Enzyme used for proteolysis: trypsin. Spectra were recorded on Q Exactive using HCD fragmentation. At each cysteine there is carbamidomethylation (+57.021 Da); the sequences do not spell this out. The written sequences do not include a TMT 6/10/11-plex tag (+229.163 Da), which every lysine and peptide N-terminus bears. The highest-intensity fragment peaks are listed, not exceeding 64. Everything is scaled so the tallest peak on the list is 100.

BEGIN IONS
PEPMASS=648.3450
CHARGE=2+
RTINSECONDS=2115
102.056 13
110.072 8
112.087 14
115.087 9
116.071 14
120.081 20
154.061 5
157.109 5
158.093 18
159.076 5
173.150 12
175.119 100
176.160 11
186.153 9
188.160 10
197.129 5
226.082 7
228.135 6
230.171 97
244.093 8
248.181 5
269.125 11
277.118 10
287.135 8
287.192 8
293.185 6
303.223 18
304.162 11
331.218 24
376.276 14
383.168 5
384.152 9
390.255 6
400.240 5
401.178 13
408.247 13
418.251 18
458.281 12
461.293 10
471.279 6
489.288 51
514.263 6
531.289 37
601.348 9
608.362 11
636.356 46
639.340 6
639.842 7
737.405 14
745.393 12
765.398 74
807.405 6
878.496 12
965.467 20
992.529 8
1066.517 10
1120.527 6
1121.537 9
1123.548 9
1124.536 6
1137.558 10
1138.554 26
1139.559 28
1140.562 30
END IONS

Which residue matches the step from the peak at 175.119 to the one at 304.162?
The gap equals 129.043 and corresponds to glutamate (E), which has a residue mass of 129.043.

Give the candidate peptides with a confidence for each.
TSAFELNER (secure)

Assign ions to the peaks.
175.119 y1, 304.162 y2, 531.289 y4, 807.405 y6, 965.467 y8, 331.218 b1, 418.251 b2, 489.288 b3, 636.356 b4, 765.398 b5, 992.529 b7, 157.109 y1-H2O, 158.093 y1-NH3, 287.135 y2-NH3, 401.178 y3-NH3, 514.263 y4-NH3, 400.240 b2-H2O, 471.279 b3-H2O, 303.223 a1, 390.255 a2, 461.293 a3, 608.362 a4, 737.405 a5, 639.340 precursor-H2O++, 159.076 int. SA, 226.082 int. NE-H2O, 228.135 int. LN, 244.093 int. NE, 277.118 int. FE, 102.056 imm(E), 112.087 imm(R-NH3), 120.081 imm(F), 230.171 intact tag, 639.842 precursor-H2O++ iso1

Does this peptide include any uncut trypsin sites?
It has none.

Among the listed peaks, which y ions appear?
y1, y2, y4, y6 and y8.

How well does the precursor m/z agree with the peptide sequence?
Taking 648.3433 as the calculated m/z, the error equals +2.6 ppm.

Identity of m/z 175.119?
What appears at m/z 175.119 is y1, namely the last residue (R), charge 1+.